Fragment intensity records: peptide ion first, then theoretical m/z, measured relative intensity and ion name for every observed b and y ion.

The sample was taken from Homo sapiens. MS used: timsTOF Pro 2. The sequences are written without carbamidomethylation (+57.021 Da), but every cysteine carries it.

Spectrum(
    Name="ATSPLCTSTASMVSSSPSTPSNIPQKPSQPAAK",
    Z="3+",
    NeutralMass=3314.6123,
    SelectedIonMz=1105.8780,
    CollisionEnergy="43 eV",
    m_z=[1568.693,1309.625,1163.589,1120.073,1051.589,990.456,954.537,874.471,818.371,698.383,526.298],
    y=[70,6,58,72,96,37,71,53,56,16,100],
    label=["b16","b26++","y23++","y22++","y10","b10","y9","y17++","b8","y7","y10++"]
)

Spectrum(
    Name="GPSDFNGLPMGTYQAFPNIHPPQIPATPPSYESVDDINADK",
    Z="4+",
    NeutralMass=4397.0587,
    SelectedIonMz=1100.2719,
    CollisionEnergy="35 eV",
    m_z=[1425.189,1374.666,1268.564,1234.079,976.458,909.923,889.426,861.397,825.878,790.358,788.357,775.354,726.828,675.331,675.273,553.254,504.209,488.733,447.220],
    y=[17,27,11,15,13,20,26,31,28,22,11,100,32,19,19,38,15,34,26],
    label=["b27++","b26++","y11","b23++","y9","y17++","y8","y16++","y15++","y7","b8","y14++","y13++","y6","b7","y10++","b5","y9++","y4"]
)

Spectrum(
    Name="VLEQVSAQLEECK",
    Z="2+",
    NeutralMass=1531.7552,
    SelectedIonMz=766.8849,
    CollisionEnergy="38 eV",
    m_z=[1320.610,1226.626,1191.567,1063.509,964.440,877.408,855.457,806.371,727.398,678.313,656.361,569.329,565.229,470.261,436.186,342.202,307.143],
    y=[70,27,46,42,95,49,57,100,41,93,33,76,51,59,20,54,70],
    label=["y11","b11","y10","y9","y8","y7","b8","y6","b7","y5","b6","b5","y4","b4","y3","b3","y2"]
)

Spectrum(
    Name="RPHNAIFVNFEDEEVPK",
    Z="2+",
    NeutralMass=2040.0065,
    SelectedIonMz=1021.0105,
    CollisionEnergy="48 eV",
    m_z=[1352.637,1049.564,935.521,836.453,716.346,689.384,601.319,505.263],
    y=[61,67,80,36,57,52,100,43],
    label=["y11","b9","b8","b7","y6","b6","y5","b4"]
)

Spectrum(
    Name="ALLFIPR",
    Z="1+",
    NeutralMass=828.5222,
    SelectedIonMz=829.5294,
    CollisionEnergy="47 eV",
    m_z=[645.408,558.365,445.281,385.256,298.213,272.172],
    y=[56,90,80,100,36,30],
    label=["y5","b5","b4","y3","b3","y2"]
)

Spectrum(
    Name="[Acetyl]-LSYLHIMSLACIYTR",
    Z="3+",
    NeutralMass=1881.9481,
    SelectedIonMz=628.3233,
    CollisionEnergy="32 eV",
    m_z=[1100.581,987.497,896.466,783.382,769.424,492.253,439.230,392.195],
    y=[55,100,79,67,89,77,58,74],
    label=["b9","b8","y7","y6","b6","y8++","y3","y6++"]
)

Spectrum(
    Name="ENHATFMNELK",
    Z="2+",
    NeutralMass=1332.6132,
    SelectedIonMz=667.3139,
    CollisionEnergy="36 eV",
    m_z=[1074.431,953.476,945.388,831.345,700.305,503.282],
    y=[22,69,43,59,85,100],
    label=["b9","y8","b8","b7","b6","y4"]
)

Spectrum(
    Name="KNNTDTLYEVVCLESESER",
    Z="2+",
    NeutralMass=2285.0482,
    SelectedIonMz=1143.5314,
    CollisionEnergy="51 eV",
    m_z=[1499.668,1437.668,1079.500,1009.425,787.394,736.311,674.310,607.268],
    y=[97,35,86,20,100,57,22,59],
    label=["y12","b12","b9","y8","b7","y6","b6","y5"]
)

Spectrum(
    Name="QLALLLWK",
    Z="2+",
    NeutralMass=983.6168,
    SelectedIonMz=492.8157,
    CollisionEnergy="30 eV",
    m_z=[856.565,743.481,672.444,559.360,539.355,446.276,333.192],
    y=[13,100,76,34,52,49,73],
    label=["y7","y6","y5","y4","b5","y3","y2"]
)

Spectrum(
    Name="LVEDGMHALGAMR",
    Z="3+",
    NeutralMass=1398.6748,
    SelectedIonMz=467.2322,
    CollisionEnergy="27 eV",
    m_z=[1187.530,1058.487,755.398,643.803,618.339,594.268,547.302,529.747,472.234,434.218,378.203],
    y=[12,19,39,38,38,41,56,32,54,28,100],
    label=["y11","y10","y7","y12++","y6","y11++","y5","y10++","y9++","y4","y7++"]
)

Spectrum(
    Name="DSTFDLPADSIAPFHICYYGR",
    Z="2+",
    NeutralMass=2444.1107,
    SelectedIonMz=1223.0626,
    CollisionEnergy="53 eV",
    m_z=[1283.599,1212.562,831.382,718.298,566.209],
    y=[69,94,97,97,100],
    label=["y10","y9","y6","y5","b5"]
)

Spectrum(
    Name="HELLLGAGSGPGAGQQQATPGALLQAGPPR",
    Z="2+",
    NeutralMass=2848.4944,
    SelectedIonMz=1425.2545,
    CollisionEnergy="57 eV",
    m_z=[1345.686,1217.627,1160.606,1076.621,979.568,935.495,922.547,878.473,791.441,734.420,625.342,493.277,380.193],
    y=[73,52,46,72,52,80,89,55,55,55,40,100,81],
    label=["b15","b14","b13","y11","y10","b10","y9","b9","b8","b7","y6","b4","b3"]
)

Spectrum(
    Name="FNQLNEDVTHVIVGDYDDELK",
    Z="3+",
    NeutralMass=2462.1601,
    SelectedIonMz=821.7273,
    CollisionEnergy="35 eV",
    m_z=[1410.701,1166.558,1101.532,1053.474,1037.971,1037.502,980.960,954.405,923.939,897.384,861.374,859.418,782.357,755.388,752.370,746.347,705.854,649.312,619.293,617.304,599.778,527.240,504.266,503.261,390.177,389.239,262.119],
    y=[12,35,25,37,34,41,50,24,29,26,29,31,33,28,16,61,22,34,29,42,41,47,33,20,100,26,29],
    label=["b12","y10","y19++","y9","b18++","y18++","y17++","y8","y16++","y7","b7","y15++","y6","b13++","y13++","b6","b12++","b11++","y5","b5","b10++","y9++","y4","b4","b3","y3","b2"]
)

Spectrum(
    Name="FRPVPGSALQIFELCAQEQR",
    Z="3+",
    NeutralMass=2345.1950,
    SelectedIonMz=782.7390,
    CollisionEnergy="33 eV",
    m_z=[1421.684,1293.626,1180.542,1166.668,1053.584,1033.473,957.998,925.525,904.431,893.969,858.451,812.441,791.346,778.435,741.404,721.893,711.346,657.372,647.316,631.316,590.774,583.838,560.279,527.296,500.298,463.266,406.724,396.177,303.178],
    y=[27,10,41,34,24,24,37,19,30,17,19,41,38,45,18,27,28,40,22,29,19,61,30,48,27,100,66,48,39],
    label=["y11","y10","y9","b11","b10","y8","b17++","b9","y7","b16++","b15++","b8","y6","b14++","b7","b13++","y11++","b12++","y10++","y5","y9++","b11++","y4","b10++","b4","b9++","b8++","y6++","y2"]
)